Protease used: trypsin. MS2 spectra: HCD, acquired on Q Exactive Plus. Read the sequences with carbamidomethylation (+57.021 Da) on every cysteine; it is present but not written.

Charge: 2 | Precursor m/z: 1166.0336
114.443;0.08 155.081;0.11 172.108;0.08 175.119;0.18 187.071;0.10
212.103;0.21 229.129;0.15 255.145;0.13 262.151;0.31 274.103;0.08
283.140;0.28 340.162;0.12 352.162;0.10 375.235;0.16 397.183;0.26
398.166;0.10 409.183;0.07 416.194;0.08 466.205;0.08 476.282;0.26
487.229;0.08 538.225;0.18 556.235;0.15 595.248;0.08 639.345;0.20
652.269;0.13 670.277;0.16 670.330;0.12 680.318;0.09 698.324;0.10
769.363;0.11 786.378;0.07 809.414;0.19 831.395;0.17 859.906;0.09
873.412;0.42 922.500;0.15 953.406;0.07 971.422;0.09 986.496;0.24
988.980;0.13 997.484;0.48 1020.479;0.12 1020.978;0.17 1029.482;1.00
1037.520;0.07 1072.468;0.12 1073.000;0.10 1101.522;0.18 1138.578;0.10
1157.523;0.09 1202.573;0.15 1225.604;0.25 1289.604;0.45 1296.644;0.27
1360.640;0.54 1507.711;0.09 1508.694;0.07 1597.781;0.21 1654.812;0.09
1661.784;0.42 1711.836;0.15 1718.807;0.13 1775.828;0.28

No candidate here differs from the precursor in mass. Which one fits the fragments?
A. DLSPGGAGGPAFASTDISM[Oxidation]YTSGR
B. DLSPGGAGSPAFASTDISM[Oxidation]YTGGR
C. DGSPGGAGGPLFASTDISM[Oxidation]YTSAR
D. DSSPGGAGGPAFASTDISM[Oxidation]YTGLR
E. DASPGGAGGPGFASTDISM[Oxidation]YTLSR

E, DASPGGAGGPGFASTDISM[Oxidation]YTLSR. Matched fragment ions of the b and y series: 1 for A, 1 for B, 1 for C, 2 for D and 25 for E.

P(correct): 0.99
Assignments: 175.12 y1, 262.15 y2, 375.24 y3, 476.28 y4, 639.35 y5, 786.38 y6, 873.41 y7, 986.50 y8, 1101.52 y9, 1202.57 y10, 1289.60 y11, 1360.64 y12, 1507.71 y13, 1661.78 y15, 831.40 y15++, 1718.81 y16, 859.91 y16++, 1775.83 y17, 1029.48 y21++, 1073.00 y22++, 187.07 b2, 274.10 b3, 556.24 b7, 670.28 b9, 971.42 b12, 809.41 y7-CH4SO, 922.50 y8-CH4SO, 1037.52 y9-CH4SO, 1138.58 y10-CH4SO, 1225.60 y11-CH4SO, 1296.64 y12-CH4SO, 1597.78 y15-CH4SO, 1654.81 y16-CH4SO, 1711.84 y17-CH4SO, 997.48 y21-CH4SO++, 1020.48 y21-H2O++, 1020.98 y21-NH3++, 538.23 b7-H2O, 595.25 b8-H2O, 652.27 b9-H2O, 953.41 b12-H2O, 1157.52 precursor-NH3++, 155.08 int PG, 212.10 int PGG, 283.14 int PGGA, 340.16 int PGGAG, 397.18 int PGGAGG